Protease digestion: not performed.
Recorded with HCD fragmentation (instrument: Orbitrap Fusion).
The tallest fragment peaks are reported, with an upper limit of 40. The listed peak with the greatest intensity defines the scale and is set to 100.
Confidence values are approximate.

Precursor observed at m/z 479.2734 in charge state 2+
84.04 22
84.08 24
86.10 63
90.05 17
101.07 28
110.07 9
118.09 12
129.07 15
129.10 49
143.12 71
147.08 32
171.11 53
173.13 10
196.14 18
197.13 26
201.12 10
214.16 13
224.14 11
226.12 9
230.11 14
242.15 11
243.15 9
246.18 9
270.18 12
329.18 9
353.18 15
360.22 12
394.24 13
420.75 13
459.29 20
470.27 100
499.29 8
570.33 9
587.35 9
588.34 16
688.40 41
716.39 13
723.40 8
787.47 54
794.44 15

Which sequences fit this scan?
1. QLQEKLAGA: 0.95
2. QLQKELAGA: 0.05
Different peptides fit this precursor.

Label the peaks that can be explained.
imm. E-H2O	84.04
imm. K-NH3	84.08
imm. L/I	86.10
y1	90.05
a1	101.07
y2-H2O	129.07
y2	147.08
a2	214.16
b2-H2O	224.14
b2	242.15
b3-NH3	353.18
y5	459.29
precursor-H2O^2	470.27
y6-H2O	570.33
y6	588.34
y7	716.39
b6-NH3	723.40
b7-NH3	794.44
Probably mixed in: AVVTQVNKV (2+, m/z 479.29): y1 118.09, b2 171.11, y2 246.18, b3 270.18, y3 360.22, b5 499.29, y5 587.35, y6 688.40, y7 787.47